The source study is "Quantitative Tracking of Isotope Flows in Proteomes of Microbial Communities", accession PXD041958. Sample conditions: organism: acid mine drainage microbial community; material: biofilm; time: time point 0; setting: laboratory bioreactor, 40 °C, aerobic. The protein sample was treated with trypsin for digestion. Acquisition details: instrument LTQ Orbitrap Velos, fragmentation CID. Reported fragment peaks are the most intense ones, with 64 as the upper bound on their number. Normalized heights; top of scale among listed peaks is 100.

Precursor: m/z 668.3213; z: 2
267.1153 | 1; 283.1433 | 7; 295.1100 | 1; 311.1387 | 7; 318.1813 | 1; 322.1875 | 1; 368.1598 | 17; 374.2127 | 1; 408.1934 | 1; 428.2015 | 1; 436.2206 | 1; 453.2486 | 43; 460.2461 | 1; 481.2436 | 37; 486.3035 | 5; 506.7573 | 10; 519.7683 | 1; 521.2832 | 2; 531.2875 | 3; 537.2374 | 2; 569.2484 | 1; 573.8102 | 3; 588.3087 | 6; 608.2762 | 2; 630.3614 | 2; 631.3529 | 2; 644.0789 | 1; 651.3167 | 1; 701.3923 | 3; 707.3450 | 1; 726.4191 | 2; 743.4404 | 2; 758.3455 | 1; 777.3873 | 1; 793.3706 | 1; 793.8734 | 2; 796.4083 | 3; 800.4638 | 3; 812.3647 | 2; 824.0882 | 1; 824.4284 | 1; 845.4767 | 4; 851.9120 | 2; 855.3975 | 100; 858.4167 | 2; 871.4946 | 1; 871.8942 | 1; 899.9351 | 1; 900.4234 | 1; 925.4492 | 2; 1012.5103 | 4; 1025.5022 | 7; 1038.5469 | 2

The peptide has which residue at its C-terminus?
Arginine, R.

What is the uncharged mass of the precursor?
1334.628 Da. Working: subtract the proton mass 1.00728 from the m/z, then multiply by 2.

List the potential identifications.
{"YFGIPSGYEFR": 0.98}

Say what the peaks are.
283.1433 = a2, 311.1387 = b2, 318.1813 = internal FGI, 322.1875 = y2, 368.1598 = b3, 428.2015 = y7++, 453.2486 = a4, 481.2436 = b4, 758.3455 = y6, 855.3975 = y7, 1025.5022 = y9

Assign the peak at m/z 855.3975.
That's y7 at m/z 855.3975, in other words the last 7 residues (PSGYEFR), charge 1+.

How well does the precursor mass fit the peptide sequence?
Using the theoretical m/z of 668.3220, one obtains an error of -1.1 ppm.